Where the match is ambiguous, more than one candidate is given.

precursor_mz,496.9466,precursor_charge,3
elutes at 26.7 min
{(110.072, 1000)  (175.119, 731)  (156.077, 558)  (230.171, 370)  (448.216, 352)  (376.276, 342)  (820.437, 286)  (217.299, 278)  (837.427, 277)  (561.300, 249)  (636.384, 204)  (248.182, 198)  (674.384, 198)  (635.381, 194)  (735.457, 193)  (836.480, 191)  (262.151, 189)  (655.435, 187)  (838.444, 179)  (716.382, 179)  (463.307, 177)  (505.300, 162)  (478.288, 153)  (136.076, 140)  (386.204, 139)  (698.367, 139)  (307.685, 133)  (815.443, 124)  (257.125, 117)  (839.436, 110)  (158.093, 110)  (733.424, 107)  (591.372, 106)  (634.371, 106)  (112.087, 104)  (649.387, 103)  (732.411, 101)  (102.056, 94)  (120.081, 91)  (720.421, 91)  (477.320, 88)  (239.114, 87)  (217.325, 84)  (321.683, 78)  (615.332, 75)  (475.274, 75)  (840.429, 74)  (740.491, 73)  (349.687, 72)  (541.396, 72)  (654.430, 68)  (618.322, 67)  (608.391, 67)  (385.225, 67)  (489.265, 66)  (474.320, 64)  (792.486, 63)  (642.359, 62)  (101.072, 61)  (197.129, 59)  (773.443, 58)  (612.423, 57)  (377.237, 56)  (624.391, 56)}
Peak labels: [(101.072, "imm Q"), (102.056, "imm E"), (112.087, "imm R-NH3"), (158.093, "y1-NH3+"), (175.119, "y1+"), (230.171, "cleaved tag"), (386.204, "int QGTV"), (448.216, "y4+"), (561.300, "y5+"), (615.332, "b4+"), (674.384, "y6+"), (698.367, "b5-H2O+"), (716.382, "b5+"), (773.443, "y7+"), (815.443, "b6+")]
Candidate: [TMT6plex]-AEQGTVLIGSER
Conf.: 0.99
Other possibilities: none in contention
Calculated monoisotopic mass: 1487.8147 Da
Precursor mass error: +2.2 ppm
Explained intensity: 29%
Residues whose order the peaks leave open: A1-G4, G9-E11

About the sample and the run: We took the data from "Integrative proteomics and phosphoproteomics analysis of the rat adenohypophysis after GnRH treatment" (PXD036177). The sample was obtained from Rattus norvegicus. The sample: material: adenohypophysis; multiplexed conditions: negative control and GnRH (gonadorelin) treated. Peptides were generated by digestion with trypsin. The spectra come from Q Exactive HF, and fragmentation was by HCD.